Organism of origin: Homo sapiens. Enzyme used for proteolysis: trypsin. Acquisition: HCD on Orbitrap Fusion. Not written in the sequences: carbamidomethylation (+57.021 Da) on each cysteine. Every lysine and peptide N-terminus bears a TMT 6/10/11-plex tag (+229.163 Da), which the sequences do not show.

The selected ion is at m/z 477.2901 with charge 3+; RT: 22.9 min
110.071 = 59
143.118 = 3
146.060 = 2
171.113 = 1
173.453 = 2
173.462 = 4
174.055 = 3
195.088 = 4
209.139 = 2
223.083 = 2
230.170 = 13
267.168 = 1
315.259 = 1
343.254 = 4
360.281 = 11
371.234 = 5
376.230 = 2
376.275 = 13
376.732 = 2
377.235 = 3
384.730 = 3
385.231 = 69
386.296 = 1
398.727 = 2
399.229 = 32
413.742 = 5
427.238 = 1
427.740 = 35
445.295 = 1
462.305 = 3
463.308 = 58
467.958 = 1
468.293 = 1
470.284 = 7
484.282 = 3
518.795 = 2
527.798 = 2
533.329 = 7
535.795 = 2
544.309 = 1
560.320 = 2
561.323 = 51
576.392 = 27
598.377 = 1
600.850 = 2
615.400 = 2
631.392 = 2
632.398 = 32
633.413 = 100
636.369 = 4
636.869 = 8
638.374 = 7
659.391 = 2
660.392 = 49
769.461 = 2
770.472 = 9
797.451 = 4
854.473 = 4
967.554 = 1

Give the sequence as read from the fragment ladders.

Taking the precursor at m/z 477.2901 with its charge of 3+, we get a neutral mass of 1428.848 Da.

Starting from water plus a proton (19.018), the y series reads from the C-terminus:
y1 376.275: +357.257 = K(+229.16)
y2 463.308: +87.033 = S
y3 576.392: +113.084 = L/I
y4 633.413: +57.021 = G
y5 770.472: +137.059 = H
The last y ion falls 659.38 short of MH+, which corresponds to unidentified residues

From a start of one proton (1.007), the b ions read from the N-terminal end:
b1 343.254: +342.247 = L/I with the terminal +229.16
b ion 561.323: +218.069 = a gap (could be A + M(+15.99), or M + S, in either order)
b ion 660.392: +99.069 = V
b ion 797.451: +137.059 = H
b ion 854.473: +57.022 = G
b ion 967.554: +113.081 = L/I
From the last b ion to the whole peptide (MH+, less water): 444.29 = a gap (could be K(+229.16) + S, in either order)

So far the sequence reads L<gap 218.069>VHGLSK, with masses in place of the unread parts. L stands for leucine or isoleucine, which have the same mass.

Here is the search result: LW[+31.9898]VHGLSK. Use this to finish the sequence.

218.069: W[+31.9898], 218.069 by calculation
Its calculated mass is 1428.849 Da, and the precursor gives 1428.848.

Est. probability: 0.90
Peak identities:
  376.275 y1
  463.308 y2
  576.392 y3
  633.413 y4
  770.472 y5
  544.309 y7^2+
  343.254 b1
  561.323 b2
  660.392 b3
  797.451 b4
  399.229 b4^2+
  854.473 b5
  427.740 b5^2+
  967.554 b6
  484.282 b6^2+
  527.798 b7^2+
  445.295 y2-H2O
  615.400 y4-H2O
  376.732 y5-H2O^2+
  535.795 y7-NH3^2+
  518.795 b7-H2O^2+
  315.259 a1
  533.329 a2
  632.398 a3
  769.461 a4
  143.118 int GL-CO
  171.113 int GL
  195.088 int HG
  110.071 H immonium
  230.170 whole tag